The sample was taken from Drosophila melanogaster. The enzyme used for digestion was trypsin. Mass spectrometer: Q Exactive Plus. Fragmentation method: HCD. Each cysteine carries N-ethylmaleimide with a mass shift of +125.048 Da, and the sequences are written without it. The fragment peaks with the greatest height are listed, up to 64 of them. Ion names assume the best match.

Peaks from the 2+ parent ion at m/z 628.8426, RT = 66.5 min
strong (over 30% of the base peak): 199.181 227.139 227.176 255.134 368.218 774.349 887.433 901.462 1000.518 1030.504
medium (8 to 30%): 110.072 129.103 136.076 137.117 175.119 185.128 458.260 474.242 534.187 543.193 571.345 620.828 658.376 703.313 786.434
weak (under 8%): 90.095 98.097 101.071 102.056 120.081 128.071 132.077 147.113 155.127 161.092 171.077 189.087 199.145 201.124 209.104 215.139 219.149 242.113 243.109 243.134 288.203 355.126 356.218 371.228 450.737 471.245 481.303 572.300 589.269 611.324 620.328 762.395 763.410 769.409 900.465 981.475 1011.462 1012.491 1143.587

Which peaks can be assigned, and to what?
185.128 y1 +R[Label:13C(6)15N(4)]; 371.228 y3 +SV; 458.260 y4 +S; 571.345 y5 +L; 658.376 y6 +S; 786.434 y7 +Q; 901.462 y8 +D; 1030.504 y9 +E; 1143.587 y10 +L; 572.300 y10 2+; 227.176 b2 +LL; 356.218 b3 +E; 471.245 b4 +D; 769.409 y7-NH3; 1012.491 y9-H2O; 199.181 a2; 620.328 prec-NH3 2+; 101.071 Q immonium; 102.056 E immonium; 620.828 prec-NH3 2+ isotope

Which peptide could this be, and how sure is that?
#1 LLEDQSLSSVR[Label:13C(6)15N(4)], 0.99